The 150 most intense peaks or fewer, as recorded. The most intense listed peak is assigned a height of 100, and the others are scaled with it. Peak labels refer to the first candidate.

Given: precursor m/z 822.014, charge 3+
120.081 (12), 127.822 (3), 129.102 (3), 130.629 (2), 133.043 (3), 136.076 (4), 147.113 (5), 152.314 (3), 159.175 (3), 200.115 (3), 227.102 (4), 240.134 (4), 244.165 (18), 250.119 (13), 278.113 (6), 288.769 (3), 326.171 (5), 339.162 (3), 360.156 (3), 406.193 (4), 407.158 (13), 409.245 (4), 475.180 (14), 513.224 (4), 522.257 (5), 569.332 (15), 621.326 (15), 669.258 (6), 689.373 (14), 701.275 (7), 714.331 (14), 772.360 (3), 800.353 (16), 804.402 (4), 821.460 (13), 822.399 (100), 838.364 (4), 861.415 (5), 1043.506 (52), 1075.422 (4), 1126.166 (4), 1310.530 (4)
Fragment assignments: 1043.506 -> y9; 244.165 -> y2; 569.332 -> y5; 475.180 -> internal PFDD; 407.158 -> b3; 250.119 -> a2; 120.081 -> F immonium; 701.275 -> internal PFDDPE; 278.113 -> b2; 669.258 -> b5; 522.257 -> y9^2+; 147.113 -> y1; 326.171 -> internal PEV; 136.076 -> Y immonium; 227.102 -> internal PE; 360.156 -> internal PFD; 129.102 -> y1-H2O; 133.043 -> C(cam) immonium
Top hit: NYEFDFGSDSC[+57.0215]VPFDDPEVPK
Est. probability: 90%
Alternative assignments: -
Elemental formula: C110H150N24O39S; Monoisotopic mass: 2463.0213 Da; Share of listed intensity explained: 45%; Bonds covered: 7 of 20; From protein: Platelet endothelial aggregation receptor 1-like (LOC113507719, A0A7E5X1W6); Protein positions: 341-361; Order taken from the database: N1-Y2, F4-D5, F6-V12, P13-D16, P17-V19

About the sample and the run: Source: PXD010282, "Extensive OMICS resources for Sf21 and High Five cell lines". Organisms in this study: Spodoptera frugiperda and Trichoplusia ni. Recorded for this sample: strain: High Five; material: cells; extract: tryptic peptides, high pH reversed-phase prefractionated; method: MaxQuant Andromeda peak list, HCD FTMS. Proteolysis: trypsin. Note that fragments of known charge are reported as if singly charged.